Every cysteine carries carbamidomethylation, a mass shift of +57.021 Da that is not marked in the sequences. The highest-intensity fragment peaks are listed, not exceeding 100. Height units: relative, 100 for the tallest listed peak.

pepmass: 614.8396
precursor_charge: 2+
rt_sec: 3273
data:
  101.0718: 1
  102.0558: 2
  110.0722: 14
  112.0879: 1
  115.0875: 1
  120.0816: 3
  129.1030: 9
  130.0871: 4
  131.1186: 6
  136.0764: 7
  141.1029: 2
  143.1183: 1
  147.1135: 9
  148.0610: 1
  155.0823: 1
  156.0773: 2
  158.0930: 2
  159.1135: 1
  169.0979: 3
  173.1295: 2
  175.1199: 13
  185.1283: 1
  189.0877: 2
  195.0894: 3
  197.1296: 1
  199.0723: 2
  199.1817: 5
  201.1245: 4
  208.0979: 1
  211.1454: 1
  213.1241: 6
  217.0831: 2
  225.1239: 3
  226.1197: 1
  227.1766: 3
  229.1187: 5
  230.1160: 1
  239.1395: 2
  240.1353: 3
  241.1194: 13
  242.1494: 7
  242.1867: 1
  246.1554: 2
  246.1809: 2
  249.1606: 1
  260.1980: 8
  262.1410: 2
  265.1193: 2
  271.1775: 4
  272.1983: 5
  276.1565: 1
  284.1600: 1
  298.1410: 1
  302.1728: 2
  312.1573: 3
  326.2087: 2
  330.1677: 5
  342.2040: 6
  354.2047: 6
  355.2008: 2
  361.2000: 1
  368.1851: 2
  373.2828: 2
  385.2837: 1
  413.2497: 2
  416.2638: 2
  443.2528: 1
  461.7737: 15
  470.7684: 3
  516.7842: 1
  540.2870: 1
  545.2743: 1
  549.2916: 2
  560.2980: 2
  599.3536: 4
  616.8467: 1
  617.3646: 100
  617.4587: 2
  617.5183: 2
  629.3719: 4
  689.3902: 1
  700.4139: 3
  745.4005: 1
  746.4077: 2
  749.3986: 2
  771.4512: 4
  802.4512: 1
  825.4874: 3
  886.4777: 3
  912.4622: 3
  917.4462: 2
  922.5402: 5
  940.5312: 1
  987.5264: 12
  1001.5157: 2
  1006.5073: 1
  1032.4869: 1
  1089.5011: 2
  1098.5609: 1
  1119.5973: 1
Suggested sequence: IQTDAANVLQR
Certainty: good
PTMs: none; Calculated mass: 1227.6571 Da; Precursor error: +6.1 ppm; Backbone bonds with an ion: 7 of 10; Taxon: Candida albicans; Residues whose order the peaks leave open: I1-Q2, N7-V8, L9-Q10
Fragment ions:
y1	175.1199
y9	987.5264
b2	242.1494
y7	771.4512
y5	629.3719
y8	886.4777
b2-NH3	225.1239
y6	700.4139
y3	416.2638
y1-NH3	158.0930
y10-H2O++	549.2916
Imm-Q	101.0718
y10-NH3	1098.5609
Imm-R-NH3	112.0879

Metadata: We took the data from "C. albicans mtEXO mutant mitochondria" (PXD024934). Derived from Candida albicans. Experimental condition: material: isolated mitochondria; extract: FASP trypsin digest. The protein sample was treated with trypsin for digestion. Spectra from LTQ Orbitrap Elite, fragmentation method HCD.